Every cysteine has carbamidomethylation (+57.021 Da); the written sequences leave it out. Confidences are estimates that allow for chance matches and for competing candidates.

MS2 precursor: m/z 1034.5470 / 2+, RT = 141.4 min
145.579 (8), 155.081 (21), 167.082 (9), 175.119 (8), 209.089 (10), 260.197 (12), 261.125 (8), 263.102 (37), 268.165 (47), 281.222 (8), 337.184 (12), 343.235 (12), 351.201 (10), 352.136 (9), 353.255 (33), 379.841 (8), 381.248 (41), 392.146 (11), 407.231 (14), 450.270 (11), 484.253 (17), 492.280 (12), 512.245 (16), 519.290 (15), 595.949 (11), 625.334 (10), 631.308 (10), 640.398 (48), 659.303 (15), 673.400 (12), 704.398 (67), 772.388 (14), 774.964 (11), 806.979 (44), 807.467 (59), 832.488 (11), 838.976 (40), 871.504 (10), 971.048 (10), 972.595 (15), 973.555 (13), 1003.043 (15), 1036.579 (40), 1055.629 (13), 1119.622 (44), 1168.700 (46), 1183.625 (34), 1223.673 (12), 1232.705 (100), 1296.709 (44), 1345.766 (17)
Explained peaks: y2 +LK (260.197) | y3 +M[+15.9949] (407.231) | y6 +PTV (704.398) | y7 +K (832.488) | y9 +GF (1036.579) | y10 +M[+15.9949] (1183.625) | y11 +L (1296.709) | y15²⁺ (838.976) | b2 +FD (263.102) | b3 +E (392.146) | b6 +PGL (659.303) | b7 +I (772.388) | y3-CH4SO (343.235) | y6-CH4SO (640.398) | y10-CH4SO (1119.622) | y11-CH4SO (1232.705) | y15-CH4SO²⁺ (806.979) | a6 (631.308) | internal PGL (268.165) | internal PGLI (381.248)
Candidate: FDEPGLILM[+15.9949]GFKPTVM[+15.9949]LK
ID confidence: 99%
Monoisotopic mass: 2067.0785 Da
Error: +0.5 ppm
Matched intensity: 59%
From protein: X-ray repair cross-complementing protein 6 (Xrcc6, P23475)
Organism: Mus musculus
Neutral mass: 2067.079 Da

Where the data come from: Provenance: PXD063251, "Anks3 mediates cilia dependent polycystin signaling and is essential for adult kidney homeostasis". Organism(s): Mus musculus. Experimental condition: strain: Pkd1 flox/flox; Pax8rtTA; TetOCre; material: primary kidney cell culture; extract: anti-Anks3 immunoprecipitate, 75 kDa gel band. Proteolysis was carried out with trypsin. The instrument used was Q Exactive Plus.